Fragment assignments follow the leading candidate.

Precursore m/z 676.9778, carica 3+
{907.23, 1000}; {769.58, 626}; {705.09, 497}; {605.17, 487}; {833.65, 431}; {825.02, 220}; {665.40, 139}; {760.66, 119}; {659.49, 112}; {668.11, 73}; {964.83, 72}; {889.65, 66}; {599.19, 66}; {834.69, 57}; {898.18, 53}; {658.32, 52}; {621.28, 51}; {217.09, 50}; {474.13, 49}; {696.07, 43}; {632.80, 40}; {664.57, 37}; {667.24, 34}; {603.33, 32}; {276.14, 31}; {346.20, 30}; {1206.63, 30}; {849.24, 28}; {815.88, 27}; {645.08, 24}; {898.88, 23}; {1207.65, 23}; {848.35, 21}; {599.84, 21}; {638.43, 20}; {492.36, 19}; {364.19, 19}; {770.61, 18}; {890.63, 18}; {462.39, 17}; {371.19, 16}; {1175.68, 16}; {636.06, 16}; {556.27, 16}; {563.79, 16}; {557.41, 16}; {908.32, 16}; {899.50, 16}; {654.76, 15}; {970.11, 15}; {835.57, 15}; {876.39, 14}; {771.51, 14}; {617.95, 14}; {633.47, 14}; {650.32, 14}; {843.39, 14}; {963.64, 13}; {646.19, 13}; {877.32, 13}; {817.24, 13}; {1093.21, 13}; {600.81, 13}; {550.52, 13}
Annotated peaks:
mz,ion
632.80,y11++
705.09,y13++ +GS
769.58,y14++ +E
833.65,y15++ +Q
907.23,y16++ +F
605.17,y16+++
621.28,b5+
760.66,y14-H2O++
346.20,b3-H2O+
603.33,b5-H2O+
Best match: TDFQEGSSETLYNSVHSK
ID confidence: 0.99
PTMs: none | Calculated monoisotopic mass: 2027.9072 Da | Bonds covered: 5 of 17 | Observed mass: 2027.912 Da

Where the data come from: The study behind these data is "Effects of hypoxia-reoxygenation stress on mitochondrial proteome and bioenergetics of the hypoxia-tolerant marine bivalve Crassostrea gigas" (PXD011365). Derived from Magallana gigas. Sample conditions: material: gill mitochondria. Proteins were proteolysed with trypsin. Fragmentation used: CID. Fragments were measured at unit resolution, so match them within 0.5 m/z.